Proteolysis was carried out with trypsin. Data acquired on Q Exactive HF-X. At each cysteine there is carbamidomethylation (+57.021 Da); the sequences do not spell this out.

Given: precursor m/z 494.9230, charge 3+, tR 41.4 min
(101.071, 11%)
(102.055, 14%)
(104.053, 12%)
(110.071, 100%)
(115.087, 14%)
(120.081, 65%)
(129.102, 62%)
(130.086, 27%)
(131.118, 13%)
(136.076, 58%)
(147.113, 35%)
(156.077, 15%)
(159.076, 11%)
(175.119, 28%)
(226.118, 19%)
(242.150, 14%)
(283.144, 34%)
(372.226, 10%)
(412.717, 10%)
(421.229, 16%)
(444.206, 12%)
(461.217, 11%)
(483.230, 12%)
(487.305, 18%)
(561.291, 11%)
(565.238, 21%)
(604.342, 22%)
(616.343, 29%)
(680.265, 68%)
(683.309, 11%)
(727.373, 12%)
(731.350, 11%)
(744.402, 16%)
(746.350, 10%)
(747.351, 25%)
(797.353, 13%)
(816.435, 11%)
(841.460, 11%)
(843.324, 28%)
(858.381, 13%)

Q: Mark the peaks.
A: 616.343 y5; 175.119 y1; 487.305 y4; 744.402 y6; 421.229 y7 2+; 102.055 Imm-E; 727.373 y6-NH3; 444.206 b4; 101.071 Imm-Q; 159.076 a2; 841.460 y7; 412.717 y7-NH3 2+

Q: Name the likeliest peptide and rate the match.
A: GEKEPTPQEAIQR, 99%

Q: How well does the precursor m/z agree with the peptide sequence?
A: The calculated m/z is 494.9231, so the error is -0.2 ppm.